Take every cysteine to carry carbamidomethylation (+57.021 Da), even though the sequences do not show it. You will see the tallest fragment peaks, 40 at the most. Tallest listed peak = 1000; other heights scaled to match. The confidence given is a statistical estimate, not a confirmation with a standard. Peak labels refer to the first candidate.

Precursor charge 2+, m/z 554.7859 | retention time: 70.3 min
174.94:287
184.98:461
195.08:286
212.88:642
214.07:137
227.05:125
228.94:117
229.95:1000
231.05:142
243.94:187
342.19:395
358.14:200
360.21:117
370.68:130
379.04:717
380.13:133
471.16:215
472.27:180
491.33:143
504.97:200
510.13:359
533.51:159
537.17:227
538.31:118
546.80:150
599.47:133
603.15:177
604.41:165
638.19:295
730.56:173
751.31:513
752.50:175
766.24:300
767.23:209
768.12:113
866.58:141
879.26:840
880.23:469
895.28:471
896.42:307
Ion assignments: 174.94 (y1 +R); 379.04 (y3 +GF); 510.13 (y4 +M); 638.19 (y5 +Q); 751.31 (y6 +L); 879.26 (y7 +Q); 229.95 (b2 +TQ); 358.14 (b3 +Q); 471.16 (b4 +L); 212.88 (b2-NH3); 380.13 (y3 13C); 752.50 (y6 13C); 880.23 (y7 13C)
First choice: TQQLQMGFR 99%
Molecular formula: C47H77N15O14S
Error: +7.0 ppm
Backbone bonds with an ion: 6 of 8
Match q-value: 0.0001
Source protein: 23S rRNA (uracil(1939)-C(5))-methyltransferase RlmD (rlmD, Q8XED8)
Position in protein: 141-149
Protein's organism: Escherichia coli

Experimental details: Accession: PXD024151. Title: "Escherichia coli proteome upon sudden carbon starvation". This one is from Escherichia coli. The sample: material: cells. Proteins were digested with trypsin. Mass spectrometer LTQ Orbitrap Elite, fragmentation CID. Expect fragment mass errors of up to 0.5 m/z.